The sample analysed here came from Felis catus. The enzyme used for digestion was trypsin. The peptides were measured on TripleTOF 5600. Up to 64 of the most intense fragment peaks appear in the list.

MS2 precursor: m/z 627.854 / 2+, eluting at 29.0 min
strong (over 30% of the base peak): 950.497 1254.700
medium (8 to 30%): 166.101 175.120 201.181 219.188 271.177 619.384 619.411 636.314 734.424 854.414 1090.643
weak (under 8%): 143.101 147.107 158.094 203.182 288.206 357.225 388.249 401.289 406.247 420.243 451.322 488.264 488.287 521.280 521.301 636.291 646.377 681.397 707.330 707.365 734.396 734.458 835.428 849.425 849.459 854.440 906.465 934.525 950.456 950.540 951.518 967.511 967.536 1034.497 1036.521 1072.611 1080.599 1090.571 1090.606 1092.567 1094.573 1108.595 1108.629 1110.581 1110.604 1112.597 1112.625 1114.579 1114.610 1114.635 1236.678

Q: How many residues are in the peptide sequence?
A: Length: 8 residues.

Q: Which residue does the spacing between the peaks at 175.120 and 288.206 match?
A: They sit 113.086 apart, and that matches leucine or isoleucine (L/I) (residue mass 113.084).

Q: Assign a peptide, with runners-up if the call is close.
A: [+304.2054]-TDDAFILR 99%

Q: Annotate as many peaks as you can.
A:
mz,ion
175.120,y1
288.206,y2
401.289,y3
619.384,y5
734.424,y6
849.459,y7
521.280,b2
636.314,b3
707.365,b4
854.414,b5
967.511,b6
1080.599,b7
158.094,y1-NH3
271.177,y2-NH3
1254.700,precursor

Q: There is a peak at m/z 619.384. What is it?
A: m/z 619.384: y5, the last 5 residues (AFILR), charge 1+.